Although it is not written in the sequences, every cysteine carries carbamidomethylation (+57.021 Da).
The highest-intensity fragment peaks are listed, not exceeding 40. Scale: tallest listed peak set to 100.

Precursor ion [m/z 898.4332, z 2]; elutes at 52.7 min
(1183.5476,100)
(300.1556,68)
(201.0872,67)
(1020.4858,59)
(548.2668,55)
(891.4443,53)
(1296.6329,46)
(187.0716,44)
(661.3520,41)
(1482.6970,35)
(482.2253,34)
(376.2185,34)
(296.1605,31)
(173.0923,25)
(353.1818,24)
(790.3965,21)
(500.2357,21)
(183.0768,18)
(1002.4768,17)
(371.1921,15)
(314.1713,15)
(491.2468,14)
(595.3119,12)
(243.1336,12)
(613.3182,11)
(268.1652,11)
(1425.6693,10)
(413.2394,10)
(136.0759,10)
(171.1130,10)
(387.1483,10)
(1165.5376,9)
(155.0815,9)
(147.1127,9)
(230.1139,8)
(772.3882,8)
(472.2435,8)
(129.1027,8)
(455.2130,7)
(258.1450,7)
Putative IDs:
* EALGELYETELGDTQK (prob. 99%)
Modifications: none
Monoisotopic mass: 1794.8523 Da
Error: -0.3 ppm
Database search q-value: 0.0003
Protein match: Alpha-soluble NSF attachment protein (BJF96_g7936, A0A2J8BVI0)
Location: 121-136
Assigned peaks: 129.1027 y1-H2O | 136.0759 immonium Y | 147.1127 y1 | 171.1130 int(LG) | 173.0923 a2 | 183.0768 b2-H2O | 187.0716 int(GE) | 201.0872 b2 | 230.1139 int(TQ) | 243.1336 int(EL) | 258.1450 y2-NH3 | 296.1605 b3-H2O | 300.1556 int(LGE) | 314.1713 b3 | 353.1818 b4-H2O | 371.1921 b4 | 376.2185 y3 | 413.2394 int(LGEL) | 472.2435 a5 | 482.2253 b5-H2O | 491.2468 y4 | 500.2357 b5 | 548.2668 y5 | 595.3119 b6-H2O | 613.3182 b6 | 661.3520 y6 | 772.3882 y7-H2O | 790.3965 y7 | 891.4443 y8 | 1002.4768 y9-H2O | 1020.4858 y9 | 1165.5376 y10-H2O | 1183.5476 y10 | 1296.6329 y11 | 1425.6693 y12 | 1482.6970 y13

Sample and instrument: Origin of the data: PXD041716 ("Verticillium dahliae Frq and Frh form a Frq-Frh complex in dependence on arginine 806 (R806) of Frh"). The sample derives from Verticillium dahliae JR2. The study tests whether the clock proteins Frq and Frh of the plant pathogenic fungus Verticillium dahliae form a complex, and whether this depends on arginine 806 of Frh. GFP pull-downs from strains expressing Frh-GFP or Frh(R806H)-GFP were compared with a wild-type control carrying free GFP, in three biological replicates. The sample: strain: JR2; material: mycelium; medium: simulated xylem medium (liquid); time: 2 days. Protease used: trypsin. Fragment spectra were generated by HCD and measured on Q Exactive HF.